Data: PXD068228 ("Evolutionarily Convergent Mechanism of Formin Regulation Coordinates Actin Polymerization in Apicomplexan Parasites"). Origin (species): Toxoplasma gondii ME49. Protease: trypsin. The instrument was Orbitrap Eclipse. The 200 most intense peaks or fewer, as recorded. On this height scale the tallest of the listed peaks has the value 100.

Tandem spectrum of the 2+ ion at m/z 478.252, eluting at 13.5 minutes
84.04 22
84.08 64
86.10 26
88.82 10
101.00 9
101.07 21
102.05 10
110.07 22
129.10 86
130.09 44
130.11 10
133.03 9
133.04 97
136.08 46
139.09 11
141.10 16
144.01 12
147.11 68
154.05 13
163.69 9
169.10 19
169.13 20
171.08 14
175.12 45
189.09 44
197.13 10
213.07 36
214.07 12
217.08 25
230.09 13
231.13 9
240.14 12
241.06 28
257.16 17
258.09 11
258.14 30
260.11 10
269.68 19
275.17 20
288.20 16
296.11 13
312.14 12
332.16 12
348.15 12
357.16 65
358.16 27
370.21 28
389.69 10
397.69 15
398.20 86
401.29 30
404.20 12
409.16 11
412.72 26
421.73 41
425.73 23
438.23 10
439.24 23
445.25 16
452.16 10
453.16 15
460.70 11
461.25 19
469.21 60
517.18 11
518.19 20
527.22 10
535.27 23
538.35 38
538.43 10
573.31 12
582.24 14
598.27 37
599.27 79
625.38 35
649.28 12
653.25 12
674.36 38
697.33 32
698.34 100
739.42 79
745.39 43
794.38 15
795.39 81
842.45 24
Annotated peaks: 175.12 = y1; 288.20 = y2; 401.29 = y3; 538.35 = y4; 269.68 = y4++; 625.38 = y5; 739.42 = y6; 370.21 = y6++; 217.08 = b2; 425.73 = y7-H2O++; 189.09 = a2; 84.04 = Imm-E-H2O; 86.10 = Imm-L/I; 102.05 = Imm-E; 110.07 = Imm-H
Interpretation: SENSHLLR (confidence 99%)
Calculated monoisotopic mass: 954.4883 Da
Matched intensity: 20%
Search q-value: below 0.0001
Residues the ladder does not order: S1-E2
Likely co-fragmented peptide: C(+57.02)PVC(+57.02)YQK (2+), giving 147.11 = y1; 258.09 = b2; 275.17 = y2; 357.16 = b3; 438.23 = y3; 598.27 = y4; 697.33 = y5; 794.38 = y6